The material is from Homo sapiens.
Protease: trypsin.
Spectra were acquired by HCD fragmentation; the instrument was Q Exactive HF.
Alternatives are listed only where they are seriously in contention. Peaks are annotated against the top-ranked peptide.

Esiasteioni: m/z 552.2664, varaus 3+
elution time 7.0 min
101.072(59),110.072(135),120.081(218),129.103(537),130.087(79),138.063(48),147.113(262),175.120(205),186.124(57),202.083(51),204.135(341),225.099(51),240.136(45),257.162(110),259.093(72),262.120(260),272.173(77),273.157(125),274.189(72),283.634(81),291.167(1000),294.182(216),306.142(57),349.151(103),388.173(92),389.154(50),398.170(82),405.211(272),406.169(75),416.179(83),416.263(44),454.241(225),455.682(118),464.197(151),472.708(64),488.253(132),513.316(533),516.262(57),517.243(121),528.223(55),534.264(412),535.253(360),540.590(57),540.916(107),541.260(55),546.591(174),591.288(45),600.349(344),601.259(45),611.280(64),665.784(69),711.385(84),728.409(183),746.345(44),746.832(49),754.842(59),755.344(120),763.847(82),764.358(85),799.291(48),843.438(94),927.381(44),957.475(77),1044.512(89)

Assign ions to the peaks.
101.072 -> immonium Q | 110.072 -> immonium H | 175.120 -> y1+ | 240.136 -> b2-H2O+ | 257.162 -> y4++ | 306.142 -> b5++ | 398.170 -> b7-NH3++ | 416.263 -> y3+ | 455.682 -> b8-NH3++ | 464.197 -> b8++ | 513.316 -> y4+ | 528.223 -> b9++ | 546.591 -> precursor-NH3+++ | 591.288 -> y10++ | 600.349 -> y5+ | 611.280 -> b5+ | 711.385 -> y6-NH3+ | 728.409 -> y6+ | 754.842 -> y13-H2O++ | 763.847 -> y13++ | 843.438 -> y7+ | 927.381 -> b8+ | 957.475 -> y8+ | 1044.512 -> y9+

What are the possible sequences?
KEESHSNDQSPQIR - 99%